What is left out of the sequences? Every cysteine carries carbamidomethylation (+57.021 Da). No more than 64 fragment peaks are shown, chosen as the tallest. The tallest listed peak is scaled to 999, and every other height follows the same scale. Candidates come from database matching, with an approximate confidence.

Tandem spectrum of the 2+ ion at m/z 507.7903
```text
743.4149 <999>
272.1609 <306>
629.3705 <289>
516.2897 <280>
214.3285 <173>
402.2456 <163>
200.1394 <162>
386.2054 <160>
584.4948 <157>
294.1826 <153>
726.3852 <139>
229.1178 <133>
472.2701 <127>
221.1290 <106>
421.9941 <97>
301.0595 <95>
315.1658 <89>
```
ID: AK(+72.02)NLNGGLR (confidence 0.75)
Measured neutral mass: 1013.566 Da
Assignments:
272.16,b(2)
315.17,int K(+72.02)N
386.21,b(3)
402.25,y(4)
472.27,y(8)(2+)
516.29,y(5)
629.37,y(6)
726.39,y(7)-NH3
743.41,y(7)

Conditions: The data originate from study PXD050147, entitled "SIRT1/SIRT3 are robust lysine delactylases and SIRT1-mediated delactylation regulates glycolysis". The origin of the sample is Homo sapiens. Experimental condition: strain: HepG2; material: cells; health: hepatoblastoma; genotype: SIRT1 knockout; extract: lysine lactylation peptide enrichment (pan anti-Kla). The proteins underwent trypsin digestion. Measured on Q Exactive HF (HCD).